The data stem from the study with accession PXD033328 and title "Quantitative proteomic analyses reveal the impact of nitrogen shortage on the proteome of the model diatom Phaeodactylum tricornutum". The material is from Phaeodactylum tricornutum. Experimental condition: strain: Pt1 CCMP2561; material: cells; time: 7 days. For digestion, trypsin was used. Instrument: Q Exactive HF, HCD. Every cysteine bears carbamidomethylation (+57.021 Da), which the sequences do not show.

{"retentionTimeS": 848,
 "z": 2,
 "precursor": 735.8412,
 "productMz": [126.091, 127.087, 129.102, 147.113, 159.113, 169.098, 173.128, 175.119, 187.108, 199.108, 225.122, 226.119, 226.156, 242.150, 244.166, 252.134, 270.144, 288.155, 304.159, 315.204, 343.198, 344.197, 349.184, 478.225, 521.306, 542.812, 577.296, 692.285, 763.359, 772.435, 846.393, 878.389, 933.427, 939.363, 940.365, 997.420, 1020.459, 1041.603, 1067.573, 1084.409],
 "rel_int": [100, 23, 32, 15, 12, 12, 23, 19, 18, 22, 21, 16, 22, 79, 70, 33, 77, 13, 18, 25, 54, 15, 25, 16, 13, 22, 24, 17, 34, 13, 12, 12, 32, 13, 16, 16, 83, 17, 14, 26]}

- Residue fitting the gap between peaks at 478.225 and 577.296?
  Gap of 99.071 observed, consistent with residue mass 99.068 for valine (V).

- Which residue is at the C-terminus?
  Arginine [R].

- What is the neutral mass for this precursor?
  Subtract 1.00728 from the m/z and multiply the result by 2: 1469.668 Da.

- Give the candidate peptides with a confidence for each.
  VSTVSSM(ox)GEVESSR
Probability correct: 99%

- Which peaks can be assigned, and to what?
  y10-CH4SO at 1020.459, b3-H2O at 270.144, y7 at 763.359, y9-CH4SO at 933.427, y3 at 349.184, y5 at 577.296, y1 at 175.119, b2 at 187.108, y4 at 478.225, y9 at 997.420, b3 at 288.155, y8-CH4SO at 846.393, b2-H2O at 169.098, a2 at 159.113

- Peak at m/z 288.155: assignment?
  The signal at m/z 288.155 corresponds to b3, namely the first 3 residues (VST), charge 1+.

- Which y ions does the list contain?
  y1, y3, y4, y5, y7 and y9.